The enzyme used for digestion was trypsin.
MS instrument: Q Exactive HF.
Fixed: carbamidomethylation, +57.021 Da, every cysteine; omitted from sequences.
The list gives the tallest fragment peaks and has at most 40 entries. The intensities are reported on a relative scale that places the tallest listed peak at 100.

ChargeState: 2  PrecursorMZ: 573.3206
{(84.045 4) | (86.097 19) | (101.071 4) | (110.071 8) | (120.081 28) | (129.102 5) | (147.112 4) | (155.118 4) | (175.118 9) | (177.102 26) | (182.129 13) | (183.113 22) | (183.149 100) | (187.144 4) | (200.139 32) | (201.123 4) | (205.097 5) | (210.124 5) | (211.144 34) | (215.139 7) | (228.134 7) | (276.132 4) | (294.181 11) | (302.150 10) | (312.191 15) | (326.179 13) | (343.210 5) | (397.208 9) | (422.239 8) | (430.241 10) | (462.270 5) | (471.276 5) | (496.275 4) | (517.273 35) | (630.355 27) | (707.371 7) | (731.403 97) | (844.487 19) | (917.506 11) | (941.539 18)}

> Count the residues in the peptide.
11 residues in total.

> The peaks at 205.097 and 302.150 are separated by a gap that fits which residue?
Measured gap 97.053 versus residue mass 97.053: a match to proline (P).

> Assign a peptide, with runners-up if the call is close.
GFPITISSPAR
Posterior probability: 0.99

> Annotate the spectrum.
| m/z | ion |
|---|---|
| 183.149 | int. PI-CO |
| 731.403 | y7+ |
| 517.273 | y5+ |
| 211.144 | int. PI |
| 120.081 | F immonium |
| 630.355 | y6+ |
| 177.102 | a2+ |
| 183.113 | int. IS-H2O |
| 86.097 | L/I immonium |
| 844.487 | y8+ |
| 941.539 | y9+ |
| 312.191 | int. PIT |
| 326.179 | y3-NH3+ |
| 294.181 | int. PIT-H2O |
| 302.150 | b3+ |
| 430.241 | y4+ |
| 175.118 | y1+ |
| 215.139 | int. IT |
| 205.097 | b2+ |
| 462.270 | y9-H2O++ |
| 471.276 | y9++ |
| 343.210 | y3+ |
| 201.123 | int. IS |
| 187.144 | int. IT-CO |

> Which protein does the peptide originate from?
Uncharacterized protein (LOC100500338, I1KYW8), residues 77 to 87 (not unique: other genes encoding it, 3).

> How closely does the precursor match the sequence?
The error is +2.3 ppm relative to the theoretical m/z of 573.3193.

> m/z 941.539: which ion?
m/z 941.539 is y9+: the last 9 residues (PITISSPAR), charge 1+.

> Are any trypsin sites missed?
Zero missed sites.